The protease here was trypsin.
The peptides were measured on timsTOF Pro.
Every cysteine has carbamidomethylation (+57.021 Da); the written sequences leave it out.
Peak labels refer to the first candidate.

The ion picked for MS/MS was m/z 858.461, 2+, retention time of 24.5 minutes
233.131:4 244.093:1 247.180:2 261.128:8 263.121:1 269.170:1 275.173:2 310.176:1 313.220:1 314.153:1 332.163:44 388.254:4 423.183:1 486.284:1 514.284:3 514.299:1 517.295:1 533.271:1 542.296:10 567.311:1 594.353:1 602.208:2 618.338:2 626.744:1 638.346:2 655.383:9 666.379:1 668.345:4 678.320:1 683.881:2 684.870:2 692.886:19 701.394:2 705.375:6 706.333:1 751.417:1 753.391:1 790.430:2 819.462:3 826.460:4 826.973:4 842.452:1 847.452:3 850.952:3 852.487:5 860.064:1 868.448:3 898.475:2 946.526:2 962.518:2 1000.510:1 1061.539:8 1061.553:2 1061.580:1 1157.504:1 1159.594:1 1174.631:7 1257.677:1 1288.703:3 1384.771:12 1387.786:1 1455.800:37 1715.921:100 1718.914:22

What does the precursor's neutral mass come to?
Evaluating 2 × (m/z − 1.00728) gives 1714.907 Da.

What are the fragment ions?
{"a2": 233.131, "internal DQ": 244.093, "b2": 261.128, "y3": 275.173, "b3-H2O": 314.153, "b3": 332.163, "y4": 388.254, "y5": 517.295, "b5": 542.296, "internal PIIDQ": 567.311, "y6": 618.338, "b6": 655.383, "y13-H2O++": 683.881, "y13++": 692.886, "y7": 705.375, "precursor-CH4SO++": 826.460, "b8": 898.475, "y9": 946.526, "y10": 1061.553, "y11": 1174.631, "y13": 1384.771, "y14": 1455.800, "precursor": 1715.921}

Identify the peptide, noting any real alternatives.
M(+15.99)IAPIIDQLSTELAGK
Match confidence: high, 99%

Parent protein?
Thioredoxin (Amuc_0691, B2UPZ3), residues 35 to 50.